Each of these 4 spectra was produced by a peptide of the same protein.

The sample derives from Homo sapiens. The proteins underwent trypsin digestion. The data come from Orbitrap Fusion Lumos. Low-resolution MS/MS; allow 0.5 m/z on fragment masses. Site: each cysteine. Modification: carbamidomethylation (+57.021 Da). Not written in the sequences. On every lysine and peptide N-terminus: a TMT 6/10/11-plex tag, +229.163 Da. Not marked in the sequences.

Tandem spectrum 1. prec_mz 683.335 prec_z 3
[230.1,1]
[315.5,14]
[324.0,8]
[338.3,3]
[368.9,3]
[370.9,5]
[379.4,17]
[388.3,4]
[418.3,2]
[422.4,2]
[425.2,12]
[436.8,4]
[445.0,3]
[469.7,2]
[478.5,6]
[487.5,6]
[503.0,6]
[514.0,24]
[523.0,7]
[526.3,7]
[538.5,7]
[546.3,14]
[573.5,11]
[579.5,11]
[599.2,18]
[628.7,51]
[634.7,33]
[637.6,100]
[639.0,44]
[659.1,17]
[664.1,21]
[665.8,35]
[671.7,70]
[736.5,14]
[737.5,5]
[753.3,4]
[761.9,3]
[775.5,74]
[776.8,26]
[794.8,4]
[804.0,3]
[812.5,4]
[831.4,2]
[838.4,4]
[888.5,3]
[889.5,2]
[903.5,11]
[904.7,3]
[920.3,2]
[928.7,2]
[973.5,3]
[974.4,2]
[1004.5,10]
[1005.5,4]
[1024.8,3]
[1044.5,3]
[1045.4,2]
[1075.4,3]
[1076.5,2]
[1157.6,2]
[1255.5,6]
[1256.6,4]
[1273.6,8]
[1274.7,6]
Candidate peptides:
1. TSQTQPTATS[+79.9663]PLTSYR - 98%
Peak labels: 338.3 -> y2, 425.2 -> y3, 526.3 -> y4, 736.5 -> y6, 368.9 -> y6(2+), 903.5 -> y7, 1004.5 -> y8, 503.0 -> y8(2+), 1075.4 -> y9, 1273.6 -> y11, 637.6 -> y11(2+), 418.3 -> b2, 546.3 -> b3, 775.5 -> b5, 973.5 -> b7, 1044.5 -> b8, 523.0 -> b8(2+), 573.5 -> b9(2+), 761.9 -> b12(2+), 812.5 -> b13(2+), 1255.5 -> y11-H2O, 514.0 -> b8-H2O(2+), 888.5 -> b15-H3PO4(2+), 737.5 -> y6 M+1, 904.7 -> y7 M+1, 974.4 -> b7 M+1, 1005.5 -> y8 M+1, 1045.4 -> b8 M+1, 1076.5 -> y9 M+1, 1274.7 -> y11 M+1

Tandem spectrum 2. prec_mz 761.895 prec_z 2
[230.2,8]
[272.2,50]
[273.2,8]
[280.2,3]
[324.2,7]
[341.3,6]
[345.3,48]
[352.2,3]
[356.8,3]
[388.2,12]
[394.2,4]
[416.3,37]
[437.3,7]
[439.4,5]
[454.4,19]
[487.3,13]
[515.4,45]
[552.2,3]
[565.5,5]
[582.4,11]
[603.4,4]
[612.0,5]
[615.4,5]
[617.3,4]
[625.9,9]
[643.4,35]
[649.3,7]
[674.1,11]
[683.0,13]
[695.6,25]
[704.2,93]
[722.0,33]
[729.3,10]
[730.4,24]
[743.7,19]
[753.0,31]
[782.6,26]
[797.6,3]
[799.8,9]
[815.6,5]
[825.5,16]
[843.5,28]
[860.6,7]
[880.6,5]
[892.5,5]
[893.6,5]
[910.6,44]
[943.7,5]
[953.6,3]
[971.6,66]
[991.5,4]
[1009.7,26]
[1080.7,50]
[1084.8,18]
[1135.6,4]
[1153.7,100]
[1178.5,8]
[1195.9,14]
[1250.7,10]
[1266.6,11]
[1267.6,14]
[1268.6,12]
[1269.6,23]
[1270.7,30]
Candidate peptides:
1. DAVQSLQLS[+79.9663]PR - 99%
Peak labels: 272.2 -> y2, 439.4 -> y3, 552.2 -> y4, 880.6 -> y7, 1178.5 -> y10, 345.3 -> b1, 416.3 -> b2, 515.4 -> b3, 643.4 -> b4, 730.4 -> b5, 843.5 -> b6, 971.6 -> b7, 341.3 -> y3-H3PO4, 454.4 -> y4-H3PO4, 582.4 -> y5-H3PO4, 695.6 -> y6-H3PO4, 782.6 -> y7-H3PO4, 910.6 -> y8-H3PO4, 991.5 -> y8-NH3, 1009.7 -> y9-H3PO4, 1080.7 -> y10-H3PO4, 825.5 -> b6-H2O, 953.6 -> b7-H2O, 1153.7 -> b9-H3PO4, 1250.7 -> b10-H3PO4, 487.3 -> a3, 615.4 -> a4, 815.6 -> a6, 388.2 -> a2 or y6-H2O(2+), 753.0 -> prec-H2O(2+)

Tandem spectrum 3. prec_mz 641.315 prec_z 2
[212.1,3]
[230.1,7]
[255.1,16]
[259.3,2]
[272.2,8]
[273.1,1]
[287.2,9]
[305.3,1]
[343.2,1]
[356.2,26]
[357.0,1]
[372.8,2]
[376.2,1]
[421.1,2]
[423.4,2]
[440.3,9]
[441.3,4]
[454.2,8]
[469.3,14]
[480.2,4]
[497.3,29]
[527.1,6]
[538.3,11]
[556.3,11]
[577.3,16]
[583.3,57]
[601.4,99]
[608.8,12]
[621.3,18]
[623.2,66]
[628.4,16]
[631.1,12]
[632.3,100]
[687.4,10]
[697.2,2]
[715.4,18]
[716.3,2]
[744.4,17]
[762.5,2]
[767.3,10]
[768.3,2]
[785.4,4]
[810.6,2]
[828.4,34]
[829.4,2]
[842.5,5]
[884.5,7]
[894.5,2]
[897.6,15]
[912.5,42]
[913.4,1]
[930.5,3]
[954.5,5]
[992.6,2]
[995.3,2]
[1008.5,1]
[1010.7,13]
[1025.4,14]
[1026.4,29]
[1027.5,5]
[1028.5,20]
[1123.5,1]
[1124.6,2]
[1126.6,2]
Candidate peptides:
1. GS[+79.9663]LSMGPAPR - 99%
Peak labels: 272.2 -> y2, 343.2 -> y3, 440.3 -> y4, 497.3 -> y5, 628.4 -> y6, 715.4 -> y7, 828.4 -> y8, 287.2 -> b1, 454.2 -> b2, 785.4 -> b5, 842.5 -> b6, 255.1 -> y2-NH3, 480.2 -> y5-NH3, 697.2 -> y7-H2O, 810.6 -> y8-H2O, 897.6 -> y9-H3PO4, 356.2 -> b2-H3PO4, 469.3 -> b3-H3PO4, 556.3 -> b4-H3PO4, 687.4 -> b5-H3PO4, 767.3 -> b5-H2O, 744.4 -> b6-H3PO4, 912.5 -> b8-H3PO4, 259.3 -> a1, 632.3 -> prec-H2O(2+), 716.3 -> y7 M+1, 768.3 -> b5-H2O M+1, 829.4 -> y8 M+1, 913.4 -> b8-H3PO4 M+1

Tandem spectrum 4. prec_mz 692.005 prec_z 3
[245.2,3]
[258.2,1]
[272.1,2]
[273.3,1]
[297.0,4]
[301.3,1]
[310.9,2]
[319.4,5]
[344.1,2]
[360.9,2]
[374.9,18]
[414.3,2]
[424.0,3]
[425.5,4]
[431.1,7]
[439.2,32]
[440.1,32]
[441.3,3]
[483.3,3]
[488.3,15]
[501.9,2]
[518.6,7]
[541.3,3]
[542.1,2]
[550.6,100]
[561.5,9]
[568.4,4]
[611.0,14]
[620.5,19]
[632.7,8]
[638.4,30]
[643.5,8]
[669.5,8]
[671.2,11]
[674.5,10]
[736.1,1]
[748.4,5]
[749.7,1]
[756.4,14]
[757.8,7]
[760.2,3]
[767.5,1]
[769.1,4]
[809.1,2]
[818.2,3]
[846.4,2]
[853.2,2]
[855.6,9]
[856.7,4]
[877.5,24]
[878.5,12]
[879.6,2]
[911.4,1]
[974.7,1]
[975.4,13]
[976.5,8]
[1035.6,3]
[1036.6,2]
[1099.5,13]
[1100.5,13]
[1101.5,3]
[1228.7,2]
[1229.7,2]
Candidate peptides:
1. ALS[+79.9663]HQEPM[+15.9949]VSTQPAPR - 99%
Peak labels: 440.1 -> y4, 568.4 -> y5, 669.5 -> y6, 756.4 -> y7, 855.6 -> y8, 1099.5 -> y10, 550.6 -> y10(2+), 1228.7 -> y11, 424.0 -> b5(2+), 975.4 -> b6, 541.3 -> y10-H2O(2+), 483.3 -> b3-H3PO4, 620.5 -> b4-H3PO4, 748.4 -> b5-H3PO4, 374.9 -> b5-H3PO4(2+), 877.5 -> b6-H3PO4, 439.2 -> b6-H3PO4(2+), 561.5 -> b8-H3PO4(2+), 611.0 -> b9-H3PO4(2+), 769.1 -> b12-H3PO4(2+), 809.1 -> b12-H2O(2+), 856.7 -> y8 M+1, 878.5 -> b6-H3PO4 M+1, 976.5 -> b6 M+1, 1229.7 -> y11 M+1

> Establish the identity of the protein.
RAS protein activator like-3 (RASAL3, Q86YV0).

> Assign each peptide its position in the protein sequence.
TSQTQPTATSPLTSYR (9-24), ALSHQEPMVSTQPAPR (49-64), GSLSMGPAPR (840-849), DAVQSLQLSPR (980-990).

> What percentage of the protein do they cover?
53 out of 1011 residues (5%).